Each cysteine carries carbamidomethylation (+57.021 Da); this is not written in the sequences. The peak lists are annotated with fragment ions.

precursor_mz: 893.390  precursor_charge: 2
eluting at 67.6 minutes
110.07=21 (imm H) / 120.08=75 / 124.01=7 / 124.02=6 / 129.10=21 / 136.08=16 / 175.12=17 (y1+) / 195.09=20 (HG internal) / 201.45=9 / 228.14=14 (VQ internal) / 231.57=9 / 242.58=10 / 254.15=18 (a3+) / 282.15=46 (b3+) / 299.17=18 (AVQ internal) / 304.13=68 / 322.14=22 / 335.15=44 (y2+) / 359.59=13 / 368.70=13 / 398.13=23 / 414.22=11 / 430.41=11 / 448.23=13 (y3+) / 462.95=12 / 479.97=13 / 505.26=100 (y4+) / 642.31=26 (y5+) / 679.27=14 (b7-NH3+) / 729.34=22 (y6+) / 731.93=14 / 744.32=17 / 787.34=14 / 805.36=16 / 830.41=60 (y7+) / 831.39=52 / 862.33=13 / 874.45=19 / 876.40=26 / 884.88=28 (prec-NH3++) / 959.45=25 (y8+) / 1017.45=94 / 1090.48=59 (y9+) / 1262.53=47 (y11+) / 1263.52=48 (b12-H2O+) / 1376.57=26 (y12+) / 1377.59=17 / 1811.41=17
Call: [-17.0265]-QAVQNGDMETSHGICR
ID confidence: firm
Formula: C70H112N24O27S2 | Theoretical neutral mass: 1784.7570 Da | Backbone bonds with an ion: 12 of 15 | Protein: Importin-13 (IPO13, O94829) | Species: Homo sapiens | Precursor neutral mass: 1784.765 Da | Order not shown by the fragments: Q1-V3, G6-D7

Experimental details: Origin (species): Homo sapiens. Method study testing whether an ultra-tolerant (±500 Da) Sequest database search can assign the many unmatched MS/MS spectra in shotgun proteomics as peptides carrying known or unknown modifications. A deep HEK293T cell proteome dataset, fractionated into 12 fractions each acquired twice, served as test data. Sample conditions: strain: HEK293T; material: cells; method: Q Exactive, data-dependent MS/MS. enzyme=trypsin. Fragmentation was done with HCD.